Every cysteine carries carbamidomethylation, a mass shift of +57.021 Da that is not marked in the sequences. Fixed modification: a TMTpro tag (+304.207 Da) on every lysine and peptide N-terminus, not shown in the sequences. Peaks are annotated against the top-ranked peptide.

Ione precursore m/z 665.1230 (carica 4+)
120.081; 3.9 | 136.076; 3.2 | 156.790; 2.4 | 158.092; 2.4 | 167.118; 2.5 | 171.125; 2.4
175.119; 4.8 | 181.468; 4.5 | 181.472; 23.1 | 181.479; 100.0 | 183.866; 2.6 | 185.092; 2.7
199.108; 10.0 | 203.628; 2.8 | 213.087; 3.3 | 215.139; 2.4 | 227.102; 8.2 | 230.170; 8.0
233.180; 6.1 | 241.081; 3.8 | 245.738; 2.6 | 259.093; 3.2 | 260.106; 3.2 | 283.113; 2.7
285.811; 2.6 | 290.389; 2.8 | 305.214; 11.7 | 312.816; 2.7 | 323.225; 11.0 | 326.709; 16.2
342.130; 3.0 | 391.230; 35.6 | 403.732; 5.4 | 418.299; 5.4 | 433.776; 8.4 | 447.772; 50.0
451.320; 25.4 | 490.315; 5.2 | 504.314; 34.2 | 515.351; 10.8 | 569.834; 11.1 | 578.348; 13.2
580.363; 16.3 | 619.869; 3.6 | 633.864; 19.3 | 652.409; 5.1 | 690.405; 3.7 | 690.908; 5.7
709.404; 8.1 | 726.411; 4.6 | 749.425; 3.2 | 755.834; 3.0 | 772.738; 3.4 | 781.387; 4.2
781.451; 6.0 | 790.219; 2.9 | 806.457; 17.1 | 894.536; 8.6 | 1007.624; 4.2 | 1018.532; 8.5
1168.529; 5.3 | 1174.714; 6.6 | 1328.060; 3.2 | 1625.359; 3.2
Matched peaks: 451.320 y1 +K; 580.363 y2 +E; 709.404 y3 +E; 806.457 y4 +P; 403.732 y4(2+); 515.351 b2 +PL; 652.409 b3 +H; 326.709 b3(2+); 781.451 b4 +E; 391.230 b4(2+); 894.536 b5 +L; 447.772 b5(2+); 1007.624 b6 +I; 504.314 b6(2+); 569.834 b7(2+) +M; 633.864 b8(2+) +Q; 690.405 b9(2+) +L; 1018.532 y6-H2O; 199.108 internal-TP; 227.102 internal-PE; 241.081 internal-EE-H2O; 259.093 internal-EE; 260.106 internal-MQ; 305.214 intact tag; 690.908 b9(2+) M+1
Peptide: PLHELIMQLLEETPEEK
Reliability: confident
Also possible: none found
Share of listed intensity explained: 54%
Cleavages seen: 12 of 16
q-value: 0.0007
Precursor neutral mass: 2656.463 Da
Residues the ladder does not order: P1-L2, L10-T13

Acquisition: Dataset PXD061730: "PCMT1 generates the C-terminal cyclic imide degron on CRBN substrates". The study's record names Homo sapiens and Mus musculus. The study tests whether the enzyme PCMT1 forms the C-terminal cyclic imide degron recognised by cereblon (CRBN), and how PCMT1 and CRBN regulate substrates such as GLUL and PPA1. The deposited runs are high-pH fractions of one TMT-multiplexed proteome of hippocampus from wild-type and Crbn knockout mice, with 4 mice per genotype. Sample details: run type: fraction series; material: hippocampus; tmt channels: wild type and Crbn knockout mice (4 each); fraction: 4. For digestion, trypsin was used. Fragmentation was carried out by HCD, with Orbitrap Eclipse as the instrument.